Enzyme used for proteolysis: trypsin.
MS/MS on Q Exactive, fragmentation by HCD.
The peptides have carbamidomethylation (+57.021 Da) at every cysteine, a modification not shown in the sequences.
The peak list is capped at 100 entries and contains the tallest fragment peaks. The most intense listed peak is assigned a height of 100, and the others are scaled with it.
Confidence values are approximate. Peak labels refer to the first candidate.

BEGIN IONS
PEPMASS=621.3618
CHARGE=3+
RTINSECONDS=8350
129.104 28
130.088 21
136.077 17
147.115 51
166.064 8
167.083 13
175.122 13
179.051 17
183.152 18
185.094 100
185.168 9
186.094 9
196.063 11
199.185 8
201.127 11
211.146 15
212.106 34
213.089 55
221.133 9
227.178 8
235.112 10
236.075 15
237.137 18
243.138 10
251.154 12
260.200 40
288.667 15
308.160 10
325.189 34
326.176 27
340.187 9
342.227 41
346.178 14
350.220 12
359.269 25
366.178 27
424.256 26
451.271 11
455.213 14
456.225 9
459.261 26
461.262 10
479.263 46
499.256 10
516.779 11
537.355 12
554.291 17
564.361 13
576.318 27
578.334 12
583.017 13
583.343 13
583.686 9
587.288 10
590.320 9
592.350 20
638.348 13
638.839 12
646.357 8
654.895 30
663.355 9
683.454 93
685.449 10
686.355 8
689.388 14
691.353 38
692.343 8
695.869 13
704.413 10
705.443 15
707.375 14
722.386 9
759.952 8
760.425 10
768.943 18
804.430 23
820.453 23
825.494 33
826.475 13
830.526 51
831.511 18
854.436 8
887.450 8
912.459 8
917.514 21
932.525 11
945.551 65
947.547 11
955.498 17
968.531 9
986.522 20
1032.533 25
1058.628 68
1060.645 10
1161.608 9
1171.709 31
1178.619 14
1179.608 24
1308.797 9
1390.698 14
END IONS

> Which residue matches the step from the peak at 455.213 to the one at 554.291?
The spacing of 99.078 matches valine (V), whose residue mass is 99.068.

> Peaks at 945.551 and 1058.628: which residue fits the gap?
The step is 113.077; leucine or isoleucine (L/I) has residue mass 113.084 and matches it.

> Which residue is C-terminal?
K, that is, lysine.

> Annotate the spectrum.
y(1)-H2O+ = 129.104, y(1)-NH3+ = 130.088, y(1)+ = 147.115, internal PL-CO = 183.152, a(2)+ = 185.094, internal LL-CO = 199.185, internal PL = 211.146, internal PN = 212.106, b(2)+ = 213.089, internal LL = 227.178, internal VH = 237.137, internal LE = 243.138, internal HL = 251.154, y(2)+ = 260.200, b(3)-H2O+ = 308.160, internal PNI = 325.189, b(3)+ = 326.176, internal PLE = 340.187, y(6)++ = 342.227, b(6)++ = 346.178, internal VHL = 350.220, y(3)+ = 359.269, b(4)+ = 455.213, b(8)++ = 459.261, internal LEVH = 479.263, b(9)++ = 516.779, b(5)+ = 554.291, internal PLEVH = 576.318, y(15)+++ = 583.017, b(10)++ = 590.320, b(11)++ = 638.839, y(11)++ = 654.895, a(6)+ = 663.355, y(6)+ = 683.454, b(6)+ = 691.353, b(12)++ = 695.869, y(12)++ = 704.413, y(13)-H2O++ = 759.952, y(13)-NH3++ = 760.425, y(13)++ = 768.943, b(7)+ = 804.430, y(14)++ = 825.494, y(7)+ = 830.526, b(8)+ = 917.514, y(8)+ = 945.551, b(9)+ = 1032.533, y(9)+ = 1058.628, b(10)-H2O+ = 1161.608, y(10)+ = 1171.709, b(10)+ = 1179.608, y(11)+ = 1308.797, b(12)+ = 1390.698

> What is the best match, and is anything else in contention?
DPLEVHLLDFPNIVIK, probability 95%